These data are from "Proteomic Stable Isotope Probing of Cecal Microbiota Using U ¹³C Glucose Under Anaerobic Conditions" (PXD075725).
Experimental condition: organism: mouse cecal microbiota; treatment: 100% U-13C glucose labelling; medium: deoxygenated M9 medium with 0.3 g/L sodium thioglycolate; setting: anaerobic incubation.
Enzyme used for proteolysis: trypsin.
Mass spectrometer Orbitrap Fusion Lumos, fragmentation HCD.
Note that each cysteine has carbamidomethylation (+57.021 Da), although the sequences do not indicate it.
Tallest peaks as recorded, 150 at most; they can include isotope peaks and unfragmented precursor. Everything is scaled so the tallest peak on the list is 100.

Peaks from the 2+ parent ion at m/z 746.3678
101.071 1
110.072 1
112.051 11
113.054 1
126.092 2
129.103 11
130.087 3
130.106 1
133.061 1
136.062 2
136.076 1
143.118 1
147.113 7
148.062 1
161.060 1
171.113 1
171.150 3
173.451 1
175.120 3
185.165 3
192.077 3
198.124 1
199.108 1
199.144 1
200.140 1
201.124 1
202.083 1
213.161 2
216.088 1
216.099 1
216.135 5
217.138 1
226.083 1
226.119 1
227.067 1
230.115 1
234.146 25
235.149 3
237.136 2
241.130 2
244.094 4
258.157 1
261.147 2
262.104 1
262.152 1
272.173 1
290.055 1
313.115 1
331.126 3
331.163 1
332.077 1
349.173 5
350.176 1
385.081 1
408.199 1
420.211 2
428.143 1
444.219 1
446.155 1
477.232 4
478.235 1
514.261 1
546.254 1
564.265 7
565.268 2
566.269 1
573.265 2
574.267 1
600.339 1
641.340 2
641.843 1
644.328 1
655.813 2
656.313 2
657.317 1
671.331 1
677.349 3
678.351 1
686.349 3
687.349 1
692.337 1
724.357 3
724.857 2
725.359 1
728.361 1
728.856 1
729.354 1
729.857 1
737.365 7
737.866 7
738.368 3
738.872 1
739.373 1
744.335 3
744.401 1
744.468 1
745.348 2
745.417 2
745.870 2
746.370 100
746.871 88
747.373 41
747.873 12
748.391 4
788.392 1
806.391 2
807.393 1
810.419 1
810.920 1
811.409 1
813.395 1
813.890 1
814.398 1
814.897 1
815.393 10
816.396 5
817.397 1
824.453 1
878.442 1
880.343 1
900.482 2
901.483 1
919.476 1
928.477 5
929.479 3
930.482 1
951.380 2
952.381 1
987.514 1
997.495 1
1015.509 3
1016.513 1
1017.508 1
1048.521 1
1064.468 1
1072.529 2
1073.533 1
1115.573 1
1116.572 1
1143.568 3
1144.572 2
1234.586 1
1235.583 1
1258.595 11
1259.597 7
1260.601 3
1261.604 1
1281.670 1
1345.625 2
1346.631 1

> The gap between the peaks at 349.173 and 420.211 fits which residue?
The residue mass of alanine (A) is 71.037, which matches the gap of 71.038.

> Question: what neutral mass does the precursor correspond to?
Neutral mass = 2 × (m/z − 1.00728) = 1490.721 Da.

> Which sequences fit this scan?
1. TRGEEIEISGADSK (high)

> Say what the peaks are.
147.113 [y1+]; 234.146 [y2+]; 349.173 [y3+]; 420.211 [y4+]; 477.232 [y5+]; 564.265 [y6+]; 677.349 [y7+]; 806.391 [y8+]; 919.476 [y9+]; 1048.521 [y10+]; 1234.586 [y12+]; 258.157 [b2+]; 444.219 [b4+]; 573.265 [b5+]; 686.349 [b6+]; 815.393 [b7+]; 408.199 [b7++]; 928.477 [b8+]; 1015.509 [b9+]; 1072.529 [b10+]; 1143.568 [b11+]; 1258.595 [b12+]; 1345.625 [b13+]; 129.103 [y1-H2O+]; 130.087 [y1-NH3+]; 216.135 [y2-H2O+]; 331.163 [y3-H2O+]; 546.254 [y6-H2O+]; 241.130 [b2-NH3+]; 997.495 [b9-H2O+]; 900.482 [a8+]; 987.514 [a9+]; 1115.573 [a11+]; 737.365 [precursor-H2O++]; 746.370 [precursor++]; 201.124 [internal IS]; 216.099 [internal SGA]; 244.094 [internal GAD]; 331.126 [internal SGAD]; 130.106 [y1-H2O+ isotope]; 217.138 [y2-H2O+ isotope]; 235.149 [y2+ isotope]; 350.176 [y3+ isotope]; 478.235 [y5+ isotope]; 565.268 [y6+ isotope]; 566.269 [y6+ 2nd isotope]; 574.267 [b5+ isotope]; 678.351 [y7+ isotope]; 687.349 [b6+ isotope]; 737.866 [precursor-H2O++ isotope]; 738.368 [precursor-H2O++ 2nd isotope]; 738.872 [precursor-H2O++ 3rd isotope]; 746.871 [precursor++ isotope]; 747.373 [precursor++ 2nd isotope]; 747.873 [precursor++ 3rd isotope]; 807.393 [y8+ isotope]; 816.396 [b7+ isotope]; 817.397 [b7+ 2nd isotope]; 901.483 [a8+ isotope]; 929.479 [b8+ isotope]; 930.482 [b8+ 2nd isotope]; 1016.513 [b9+ isotope]; 1017.508 [b9+ 2nd isotope]; 1073.533 [b10+ isotope]; 1116.572 [a11+ isotope]; 1144.572 [b11+ isotope]; 1235.583 [y12+ isotope]; 1259.597 [b12+ isotope]; 1260.601 [b12+ 2nd isotope]; 1261.604 [b12+ 3rd isotope]; 1346.631 [b13+ isotope]

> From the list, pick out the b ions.
b2, b4, b5, b6, b7, b8, b9, b10, b11, b12 and b13.

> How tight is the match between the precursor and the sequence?
From the calculated m/z, 746.3679, an error of -0.1 ppm follows.

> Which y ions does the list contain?
y1, y2, y3, y4, y5, y6, y7, y8, y9, y10 and y12.